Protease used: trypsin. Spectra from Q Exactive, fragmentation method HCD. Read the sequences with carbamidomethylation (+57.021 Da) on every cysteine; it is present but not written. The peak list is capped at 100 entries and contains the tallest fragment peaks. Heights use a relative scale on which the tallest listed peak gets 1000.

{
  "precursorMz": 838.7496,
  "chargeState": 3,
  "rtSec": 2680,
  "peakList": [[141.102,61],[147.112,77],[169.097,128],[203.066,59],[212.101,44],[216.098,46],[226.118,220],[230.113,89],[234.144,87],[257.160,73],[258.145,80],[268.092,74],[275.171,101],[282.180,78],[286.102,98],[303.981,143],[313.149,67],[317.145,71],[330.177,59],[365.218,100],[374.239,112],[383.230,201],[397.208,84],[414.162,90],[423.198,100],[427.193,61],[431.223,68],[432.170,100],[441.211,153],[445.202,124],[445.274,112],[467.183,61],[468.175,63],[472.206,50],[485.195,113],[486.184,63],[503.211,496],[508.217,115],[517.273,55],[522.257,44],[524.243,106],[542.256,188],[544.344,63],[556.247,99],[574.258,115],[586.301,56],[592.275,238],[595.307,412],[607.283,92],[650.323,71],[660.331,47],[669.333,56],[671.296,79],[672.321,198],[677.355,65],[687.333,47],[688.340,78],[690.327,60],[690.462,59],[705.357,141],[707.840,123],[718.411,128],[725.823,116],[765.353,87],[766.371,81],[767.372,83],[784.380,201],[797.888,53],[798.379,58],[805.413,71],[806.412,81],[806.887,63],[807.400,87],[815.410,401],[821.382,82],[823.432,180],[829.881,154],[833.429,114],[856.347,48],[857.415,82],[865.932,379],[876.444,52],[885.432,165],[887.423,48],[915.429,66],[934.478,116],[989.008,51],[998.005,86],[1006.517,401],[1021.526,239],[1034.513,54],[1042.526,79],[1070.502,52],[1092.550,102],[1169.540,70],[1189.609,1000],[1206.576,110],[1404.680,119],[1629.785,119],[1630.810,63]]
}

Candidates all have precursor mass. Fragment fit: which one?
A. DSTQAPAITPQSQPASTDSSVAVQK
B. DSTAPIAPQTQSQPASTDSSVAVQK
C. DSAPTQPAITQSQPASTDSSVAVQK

Answer: A, DSTQAPAITPQSQPASTDSSVAVQK.

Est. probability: 0.99
Marked peaks: 141.102 (int(AP-CO)); 147.112 (y1); 169.097 (int(AP)); 203.066 (b2); 212.101 (int(TQ-H2O)); 216.098 (int(QS)); 226.118 (int(PQ)); 230.113 (int(TQ)); 257.160 (y2-H2O); 258.145 (y2-NH3); 275.171 (y2); 282.180 (int(PAI)); 286.102 (b3-H2O); 313.149 (int(PQS)); 317.145 (int(STQ)); 374.239 (y3); 383.230 (int(PAIT)); 414.162 (b4-H2O); 432.170 (b4); 441.211 (int(PQSQ)); 445.274 (y4); 472.206 (int(PASTD)); 485.195 (b5-H2O); 486.184 (b5-NH3); 503.211 (b5); 544.344 (y5); 586.301 (y12-H2O 2+); 595.307 (y12 2+); 650.323 (y13-H2O 2+); 671.296 (b7); 718.411 (y7); 766.371 (b8-H2O); 784.380 (b8); 806.412 (y16-H2O 2+); 806.887 (y16-NH3 2+); 815.410 (y16 2+); 833.429 (y8); 857.415 (y17-NH3 2+); 865.932 (y17 2+); 885.432 (b9); 934.478 (y9); 998.005 (y20-NH3 2+); 1006.517 (y20 2+); 1021.526 (y10); 1092.550 (y11); 1189.609 (y12); 1404.680 (y14); 1629.785 (y16)